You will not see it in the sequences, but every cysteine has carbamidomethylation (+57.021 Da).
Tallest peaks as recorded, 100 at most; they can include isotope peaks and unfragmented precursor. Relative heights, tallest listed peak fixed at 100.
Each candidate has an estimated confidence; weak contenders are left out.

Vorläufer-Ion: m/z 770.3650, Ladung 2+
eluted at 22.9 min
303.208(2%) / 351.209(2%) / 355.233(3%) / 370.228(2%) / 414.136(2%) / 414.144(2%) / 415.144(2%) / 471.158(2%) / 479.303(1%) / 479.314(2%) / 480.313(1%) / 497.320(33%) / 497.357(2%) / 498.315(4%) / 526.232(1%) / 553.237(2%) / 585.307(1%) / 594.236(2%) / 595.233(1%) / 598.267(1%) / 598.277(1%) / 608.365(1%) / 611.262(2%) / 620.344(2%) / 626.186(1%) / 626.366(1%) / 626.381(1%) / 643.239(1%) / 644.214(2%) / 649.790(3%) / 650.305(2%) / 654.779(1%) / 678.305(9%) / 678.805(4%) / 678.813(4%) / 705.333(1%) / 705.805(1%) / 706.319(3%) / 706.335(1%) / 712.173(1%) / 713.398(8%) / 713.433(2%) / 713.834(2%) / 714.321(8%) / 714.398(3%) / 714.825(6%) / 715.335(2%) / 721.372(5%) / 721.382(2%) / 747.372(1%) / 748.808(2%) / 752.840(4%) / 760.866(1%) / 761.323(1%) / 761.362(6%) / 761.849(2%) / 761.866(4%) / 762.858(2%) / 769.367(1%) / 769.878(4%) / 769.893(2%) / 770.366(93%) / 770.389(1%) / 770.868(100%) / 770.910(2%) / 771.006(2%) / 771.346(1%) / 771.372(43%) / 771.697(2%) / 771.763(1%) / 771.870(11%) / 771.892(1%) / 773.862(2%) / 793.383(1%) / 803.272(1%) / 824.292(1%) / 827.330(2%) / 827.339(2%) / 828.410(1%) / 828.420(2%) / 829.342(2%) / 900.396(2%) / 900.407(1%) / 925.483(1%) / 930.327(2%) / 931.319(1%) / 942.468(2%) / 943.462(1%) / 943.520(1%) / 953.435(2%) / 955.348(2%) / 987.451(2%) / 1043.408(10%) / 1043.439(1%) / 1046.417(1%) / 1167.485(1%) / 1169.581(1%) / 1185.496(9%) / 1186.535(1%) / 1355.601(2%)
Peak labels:
y2: 303.21
b4: 355.23
int(GLY[+79.9663]): 414.14
y4: 497.32
b5: 598.27
y5: 626.37
y10^2: 649.79
y11^2: 678.31
y11^2+i: 678.81
y11^2+i: 678.81
y6: 713.40
y12^2: 713.83
precursor-98^2: 721.37
precursor-18^2: 761.36
precursor-17^2: 761.85
precursor-18^2+i: 761.87
precursor^2: 770.37
precursor^2+i: 770.87
b7: 827.33
y7: 828.42
y8: 942.47
b9: 1043.41
y9-18: 1167.49
y9: 1185.50
y11: 1355.60
Hits: {"IAGLY[+79.9663]NDSEPPRK": "99%"}
Mods: phosphorylation on Y5 | Calculated mass: 1538.7130 Da | Mass error: +1.6 ppm | Intensity explained: 63% | Cleavages seen: 10 of 12 | Protein match: SAGA-associated factor 29 (SGF29, Q96ES7) | Protein positions: 100-112 | Protein's organism: Homo sapiens | Observed mass: 1538.715 Da | Order not fixed by the main ion series: R12-K13

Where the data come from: Organism: Homo sapiens. Experimental condition: strain: HEK293T; material: cell lysate; extract: TiO2 phosphopeptide enrichment. Protein cleavage by trypsin.